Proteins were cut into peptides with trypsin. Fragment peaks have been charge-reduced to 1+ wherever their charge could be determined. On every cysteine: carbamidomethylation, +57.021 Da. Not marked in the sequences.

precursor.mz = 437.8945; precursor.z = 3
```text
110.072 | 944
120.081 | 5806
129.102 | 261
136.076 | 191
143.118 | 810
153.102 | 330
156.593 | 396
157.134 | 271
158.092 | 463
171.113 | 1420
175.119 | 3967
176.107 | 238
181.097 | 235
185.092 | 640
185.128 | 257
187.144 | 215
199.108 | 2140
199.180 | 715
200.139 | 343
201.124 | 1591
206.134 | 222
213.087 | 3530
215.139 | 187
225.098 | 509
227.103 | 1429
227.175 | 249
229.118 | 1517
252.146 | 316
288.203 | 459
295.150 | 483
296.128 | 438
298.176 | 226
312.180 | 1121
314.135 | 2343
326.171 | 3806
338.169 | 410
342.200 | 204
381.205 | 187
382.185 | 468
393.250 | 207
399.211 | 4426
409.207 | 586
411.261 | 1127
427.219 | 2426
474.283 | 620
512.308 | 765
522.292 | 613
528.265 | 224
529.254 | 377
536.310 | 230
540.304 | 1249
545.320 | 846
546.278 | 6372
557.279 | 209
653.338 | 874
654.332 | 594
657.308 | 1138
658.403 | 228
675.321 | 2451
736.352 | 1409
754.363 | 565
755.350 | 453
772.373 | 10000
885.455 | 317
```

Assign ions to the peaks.
y1 +R 175.119
y2 +H 312.180
y2^2 156.593
y3 +S 399.211
y4 +F 546.278
y5 +E 675.321
y6 +P 772.373
y7 +I 885.455
b2 +TP 199.108
b3 +D 314.135
b4 +L 427.219
b5 +I 540.304
y1-NH3 158.092
y2-NH3 295.150
y3-NH3 382.185
y4-H2O 528.265
y4-NH3 529.254
y5-H2O 657.308
y6-H2O 754.363
y6-NH3 755.350
b2-H2O 181.097
b3-H2O 296.128
b4-H2O 409.207
b5-H2O 522.292
a2 171.113
a5 512.308
internal PD-CO 185.092
internal LI-CO 199.180
internal DL-CO 201.124
internal PD 213.087
internal SH 225.098
internal PE 227.103
internal LI 227.175
internal DL 229.118
internal PDL 326.171
internal DLI 342.200
internal PDLIP 536.310
immonium H 110.072
immonium F 120.081

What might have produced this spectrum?
1. TPDLIPEFSHR [99%]

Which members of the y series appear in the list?
y1, y2, y3, y4, y5, y6 and y7.